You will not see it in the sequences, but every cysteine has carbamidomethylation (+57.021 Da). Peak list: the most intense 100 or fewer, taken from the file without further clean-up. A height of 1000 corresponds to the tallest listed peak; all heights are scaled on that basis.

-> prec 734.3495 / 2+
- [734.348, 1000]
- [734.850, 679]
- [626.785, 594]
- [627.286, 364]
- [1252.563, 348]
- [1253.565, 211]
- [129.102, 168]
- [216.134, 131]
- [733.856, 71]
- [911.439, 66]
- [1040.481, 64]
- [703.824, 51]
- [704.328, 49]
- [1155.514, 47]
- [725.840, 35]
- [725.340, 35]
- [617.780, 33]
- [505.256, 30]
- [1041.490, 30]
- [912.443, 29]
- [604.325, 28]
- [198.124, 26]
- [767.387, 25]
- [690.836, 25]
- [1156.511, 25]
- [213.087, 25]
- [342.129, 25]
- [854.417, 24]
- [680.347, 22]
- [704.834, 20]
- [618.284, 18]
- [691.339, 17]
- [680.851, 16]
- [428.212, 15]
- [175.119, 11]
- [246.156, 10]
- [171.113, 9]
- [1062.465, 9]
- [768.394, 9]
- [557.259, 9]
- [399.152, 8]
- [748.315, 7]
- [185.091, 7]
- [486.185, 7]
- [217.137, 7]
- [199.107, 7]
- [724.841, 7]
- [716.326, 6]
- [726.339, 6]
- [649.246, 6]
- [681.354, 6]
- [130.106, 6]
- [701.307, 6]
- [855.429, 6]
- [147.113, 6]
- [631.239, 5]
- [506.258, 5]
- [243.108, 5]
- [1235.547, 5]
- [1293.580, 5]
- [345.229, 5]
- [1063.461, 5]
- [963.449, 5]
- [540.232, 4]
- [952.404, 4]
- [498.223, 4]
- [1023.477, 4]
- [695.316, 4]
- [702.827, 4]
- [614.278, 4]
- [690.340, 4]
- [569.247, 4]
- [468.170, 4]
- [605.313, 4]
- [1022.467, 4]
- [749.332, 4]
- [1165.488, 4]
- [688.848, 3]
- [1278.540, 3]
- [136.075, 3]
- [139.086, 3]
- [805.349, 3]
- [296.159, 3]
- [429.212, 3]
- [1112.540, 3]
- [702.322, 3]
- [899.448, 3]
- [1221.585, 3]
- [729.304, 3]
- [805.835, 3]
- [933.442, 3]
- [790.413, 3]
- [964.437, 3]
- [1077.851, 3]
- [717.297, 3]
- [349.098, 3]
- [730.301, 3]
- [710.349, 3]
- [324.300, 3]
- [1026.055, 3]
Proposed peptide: SKPDEGSYVCVAR (99%)
Precursor neutral mass: 1466.684 Da
Fragment ions: 136.08: Y immonium | 171.11: internal-VA | 175.12: y1 | 185.09: internal-PD-CO | 198.12: b2-H2O | 199.11: b2-NH3 | 213.09: internal-PD | 216.13: b2 | 217.14: b2 13C | 246.16: y2 | 296.16: b3-NH3 | 342.13: internal-PDE | 345.23: y3 | 399.15: internal-PDEG | 428.21: b4 | 429.21: b4 13C | 486.19: internal-PDEGS | 505.26: y4 | 506.26: y4 13C | 540.23: b5-NH3 | 557.26: b5 | 569.25: y10-H2O++ | 604.33: y5 | 614.28: b6 | 617.78: y11-H2O++ | 618.28: y11-H2O++ 13C | 626.79: y11++ | 627.29: y11++ 13C | 649.25: internal-PDEGSY | 690.84: y12++ | 691.34: y12++ 13C | 701.31: b7 | 725.34: parent-H2O++ | 725.84: parent-NH3++ | 726.34: parent-NH3++ 13C | 734.35: parent++ | 734.85: parent++ 13C | 767.39: y6 | 768.39: y6 13C | 854.42: y7 | 911.44: y8 | 912.44: y8 13C | 963.45: b9 | 1022.47: y9-H2O | 1023.48: y9-H2O 13C | 1040.48: y9 | 1041.49: y9 13C | 1155.51: y10 | 1156.51: y10 13C | 1235.55: y11-NH3 | 1252.56: y11 | 1253.57: y11 13C | 1293.58: b12

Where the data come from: Experimental condition: run type: standard. Fragmented by HCD. Origin: chemical peptide synthesis.